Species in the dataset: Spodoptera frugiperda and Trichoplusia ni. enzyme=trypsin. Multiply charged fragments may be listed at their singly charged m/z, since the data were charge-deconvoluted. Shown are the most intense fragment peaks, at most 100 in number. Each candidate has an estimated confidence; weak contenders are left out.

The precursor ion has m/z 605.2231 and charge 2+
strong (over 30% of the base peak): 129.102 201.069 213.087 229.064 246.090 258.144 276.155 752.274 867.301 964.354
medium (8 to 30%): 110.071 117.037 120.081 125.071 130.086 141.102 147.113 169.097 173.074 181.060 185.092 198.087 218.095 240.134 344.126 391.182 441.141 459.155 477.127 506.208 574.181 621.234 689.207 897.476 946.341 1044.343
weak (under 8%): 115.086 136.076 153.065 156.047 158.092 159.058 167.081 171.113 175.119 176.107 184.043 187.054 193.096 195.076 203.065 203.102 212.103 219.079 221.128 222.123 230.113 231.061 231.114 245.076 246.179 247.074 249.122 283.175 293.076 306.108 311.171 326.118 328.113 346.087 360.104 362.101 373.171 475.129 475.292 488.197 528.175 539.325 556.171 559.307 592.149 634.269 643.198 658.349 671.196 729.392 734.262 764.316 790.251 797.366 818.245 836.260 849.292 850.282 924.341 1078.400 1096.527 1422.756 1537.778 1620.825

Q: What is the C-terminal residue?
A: Lysine [K].

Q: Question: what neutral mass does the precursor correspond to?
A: 1208.432 Da, which is the difference m/z − 1.00728 multiplied by 2.

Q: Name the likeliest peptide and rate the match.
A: MNPDMDDDEK
Probability correct: 99%

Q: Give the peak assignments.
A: [(964.35, "y8"), (752.27, "y6"), (258.14, "y2-H2O"), (867.30, "y7"), (276.16, "y2"), (229.06, "b2-NH3"), (213.09, "internal-PD"), (246.09, "b2"), (129.10, "y1-H2O"), (147.11, "y1"), (689.21, "internal-PDMDDD"), (506.21, "y4"), (621.23, "y5"), (391.18, "y3"), (459.16, "internal-PDMD"), (574.18, "internal-PDMDD"), (185.09, "internal-PD-CO"), (130.09, "y1-NH3"), (344.13, "internal-PDM"), (477.13, "internal-DMDD"), (218.10, "a2"), (441.14, "b4-NH3"), (946.34, "y8-H2O"), (346.09, "internal-DDD"), (247.07, "internal-DM"), (326.12, "b3-NH3"), (362.10, "internal-DMD"), (219.08, "internal-DM-CO"), (231.06, "internal-DD"), (245.08, "internal-DE"), (475.13, "internal-DDDE"), (212.10, "internal-NP"), (734.26, "y6-H2O"), (360.10, "internal-DDE"), (849.29, "y7-H2O"), (1078.40, "y9"), (373.17, "y3-H2O"), (488.20, "y4-H2O"), (850.28, "y7-NH3"), (203.07, "internal-DD-CO")]

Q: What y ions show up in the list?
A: y1, y2, y3, y4, y5, y6, y7, y8 and y9.

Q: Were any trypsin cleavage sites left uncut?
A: Missed cleavages: none.